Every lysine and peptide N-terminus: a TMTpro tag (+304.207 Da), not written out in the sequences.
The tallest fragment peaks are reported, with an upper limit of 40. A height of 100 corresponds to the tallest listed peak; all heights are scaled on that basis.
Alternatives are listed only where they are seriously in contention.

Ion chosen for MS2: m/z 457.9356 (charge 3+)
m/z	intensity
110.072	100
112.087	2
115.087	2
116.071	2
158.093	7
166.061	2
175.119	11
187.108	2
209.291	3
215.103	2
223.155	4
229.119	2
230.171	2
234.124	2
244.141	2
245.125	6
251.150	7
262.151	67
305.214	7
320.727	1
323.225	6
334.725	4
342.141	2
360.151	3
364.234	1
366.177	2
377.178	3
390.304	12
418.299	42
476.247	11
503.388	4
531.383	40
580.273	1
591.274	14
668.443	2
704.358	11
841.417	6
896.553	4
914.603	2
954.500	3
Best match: ILHLDVDSR (0.99)
PTMs: only the fixed ones
Calculated mass: 1370.7843 Da
Explained intensity: 94%
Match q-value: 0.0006
Species: Homo sapiens
Cleavage: one end was not made by the enzyme
Residues the ladder does not order: none
Annotation:
* 175.119 = y1+
* 262.151 = y2+
* 377.178 = y3+
* 476.247 = y4+
* 591.274 = y5+
* 704.358 = y6+
* 841.417 = y7+
* 954.500 = y8+
* 418.299 = b1+
* 531.383 = b2+
* 668.443 = b3+
* 334.725 = b3++
* 896.553 = b5+
* 158.093 = y1-NH3+
* 244.141 = y2-H2O+
* 245.125 = y2-NH3+
* 360.151 = y3-NH3+
* 390.304 = a1+
* 503.388 = a2+
* 187.108 = internal-DV-CO
* 215.103 = internal-DV
* 223.155 = internal-LH-CO
* 229.119 = internal-LD
* 251.150 = internal-LH
* 364.234 = internal-LHL
* 366.177 = internal-HLD
* 110.072 = Imm-H
* 112.087 = Imm-R-NH3
* 305.214 = cleaved tag

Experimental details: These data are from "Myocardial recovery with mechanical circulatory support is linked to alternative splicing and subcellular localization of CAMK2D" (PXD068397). The sample derives from Homo sapiens. Digestion enzyme: trypsin. The measurements were made on Q Exactive HF-X. Note that fragments of known charge are reported as if singly charged.